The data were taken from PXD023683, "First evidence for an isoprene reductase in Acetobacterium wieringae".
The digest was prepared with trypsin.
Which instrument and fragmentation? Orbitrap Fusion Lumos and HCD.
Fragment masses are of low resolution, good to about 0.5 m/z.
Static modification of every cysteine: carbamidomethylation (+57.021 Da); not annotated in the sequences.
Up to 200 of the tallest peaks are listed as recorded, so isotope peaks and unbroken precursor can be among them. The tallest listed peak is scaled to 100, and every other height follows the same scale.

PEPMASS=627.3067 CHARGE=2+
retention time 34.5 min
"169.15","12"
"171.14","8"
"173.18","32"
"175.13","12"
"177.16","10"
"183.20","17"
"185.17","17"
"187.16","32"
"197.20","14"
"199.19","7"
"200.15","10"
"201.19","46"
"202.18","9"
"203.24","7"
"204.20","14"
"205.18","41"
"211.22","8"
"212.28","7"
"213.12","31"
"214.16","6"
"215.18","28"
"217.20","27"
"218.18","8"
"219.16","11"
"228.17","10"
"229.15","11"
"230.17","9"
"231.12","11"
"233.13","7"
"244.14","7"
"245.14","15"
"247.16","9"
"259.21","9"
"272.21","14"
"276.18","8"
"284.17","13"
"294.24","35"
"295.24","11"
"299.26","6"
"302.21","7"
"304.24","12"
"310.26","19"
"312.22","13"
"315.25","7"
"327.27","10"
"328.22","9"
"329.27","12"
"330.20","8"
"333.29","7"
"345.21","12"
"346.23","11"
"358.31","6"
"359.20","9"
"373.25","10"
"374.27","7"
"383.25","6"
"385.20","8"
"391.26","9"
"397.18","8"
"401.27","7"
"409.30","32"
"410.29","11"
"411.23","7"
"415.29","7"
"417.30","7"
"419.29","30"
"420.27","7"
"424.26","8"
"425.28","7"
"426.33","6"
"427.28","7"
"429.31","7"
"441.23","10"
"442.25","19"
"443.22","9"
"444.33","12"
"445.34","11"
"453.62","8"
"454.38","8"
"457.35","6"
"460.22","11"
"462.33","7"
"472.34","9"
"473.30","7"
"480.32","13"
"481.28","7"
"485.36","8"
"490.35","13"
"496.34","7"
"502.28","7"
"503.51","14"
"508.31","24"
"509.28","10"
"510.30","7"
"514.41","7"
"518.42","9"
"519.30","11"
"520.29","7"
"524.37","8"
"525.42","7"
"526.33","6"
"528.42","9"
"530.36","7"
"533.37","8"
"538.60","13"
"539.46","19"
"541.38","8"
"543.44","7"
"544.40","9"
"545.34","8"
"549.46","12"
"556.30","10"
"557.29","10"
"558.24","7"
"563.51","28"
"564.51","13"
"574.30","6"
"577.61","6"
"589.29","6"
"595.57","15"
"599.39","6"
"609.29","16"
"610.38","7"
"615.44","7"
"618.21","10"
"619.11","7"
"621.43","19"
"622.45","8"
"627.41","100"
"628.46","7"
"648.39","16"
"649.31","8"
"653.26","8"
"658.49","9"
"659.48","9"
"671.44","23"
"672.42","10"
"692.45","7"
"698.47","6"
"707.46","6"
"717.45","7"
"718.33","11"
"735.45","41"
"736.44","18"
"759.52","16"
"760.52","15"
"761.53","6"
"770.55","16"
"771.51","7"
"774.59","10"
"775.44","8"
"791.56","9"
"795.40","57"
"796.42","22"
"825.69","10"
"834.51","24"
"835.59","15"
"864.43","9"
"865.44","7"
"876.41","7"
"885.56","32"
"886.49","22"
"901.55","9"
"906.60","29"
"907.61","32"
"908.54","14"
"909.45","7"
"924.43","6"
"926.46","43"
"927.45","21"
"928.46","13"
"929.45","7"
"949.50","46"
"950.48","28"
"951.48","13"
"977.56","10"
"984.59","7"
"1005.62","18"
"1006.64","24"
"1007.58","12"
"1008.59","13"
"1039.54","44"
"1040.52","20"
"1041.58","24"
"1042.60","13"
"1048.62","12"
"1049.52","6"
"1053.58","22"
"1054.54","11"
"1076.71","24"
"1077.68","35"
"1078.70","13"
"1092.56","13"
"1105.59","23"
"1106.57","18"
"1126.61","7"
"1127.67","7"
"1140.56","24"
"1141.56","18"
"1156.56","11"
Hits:
1) FGVDVN[Deamidated]LVDM[Oxidation]K | more likely than not, 75%
Fragment ions: 177.16 is a2 | 187.16 is b2-H2O | 205.18 is b2 | 294.24 is y2 | 304.24 is b3 | 391.26 is a4 or y3-H2O | 401.27 is b4-H2O | 409.30 is y3 | 410.29 is y3 13C | 419.29 is b4 | 420.27 is b4 13C | 490.35 is y4-H2O or a5 | 508.31 is y4 | 509.28 is y4 13C | 518.42 is b5 | 621.43 is y5 | 622.45 is y5 13C | 736.44 is y6 | 950.48 is y8 | 951.48 is y8 13C | 1106.57 is y10